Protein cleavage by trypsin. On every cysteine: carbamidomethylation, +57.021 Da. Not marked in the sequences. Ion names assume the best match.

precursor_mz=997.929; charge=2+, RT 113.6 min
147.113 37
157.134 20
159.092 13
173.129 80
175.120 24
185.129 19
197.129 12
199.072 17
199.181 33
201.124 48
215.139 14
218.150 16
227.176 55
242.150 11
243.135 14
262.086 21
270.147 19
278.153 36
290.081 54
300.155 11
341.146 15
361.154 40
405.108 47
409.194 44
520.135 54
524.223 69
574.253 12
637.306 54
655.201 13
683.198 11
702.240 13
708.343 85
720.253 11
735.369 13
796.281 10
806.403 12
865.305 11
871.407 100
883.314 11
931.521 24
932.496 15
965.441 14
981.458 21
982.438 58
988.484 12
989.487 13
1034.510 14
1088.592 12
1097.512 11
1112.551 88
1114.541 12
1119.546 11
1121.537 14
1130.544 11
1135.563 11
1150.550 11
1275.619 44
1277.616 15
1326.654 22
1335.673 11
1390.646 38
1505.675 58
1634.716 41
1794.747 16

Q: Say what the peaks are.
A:
871.407  y7+
1112.551  y9+
708.343  y6+
173.129  a2+
524.223  y4+
1505.675  y12+
982.438  y8-NH3+
637.306  y5+
520.135  int CEDD
290.081  int CE
201.124  b2+
405.108  int CED
409.194  y3+
1275.619  y10+
1634.716  y13+
361.154  b3+
1390.646  y11+
147.113  y1+
278.153  y2+
262.086  int CE-CO
981.458  y8-H2O+
157.134  int AL-CO
185.129  int AL
1794.747  y14+
702.240  b6-H2O+
720.253  b6+
883.314  b7+
242.150  int LQ
300.155  int ALD
865.305  b7-H2O+

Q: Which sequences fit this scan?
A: SLCEDDYLQYALDMMK (high)

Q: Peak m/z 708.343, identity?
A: Ion: y6+. m/z: 708.343. Corresponds to the last 6 residues (ALDMMK), charge 1+.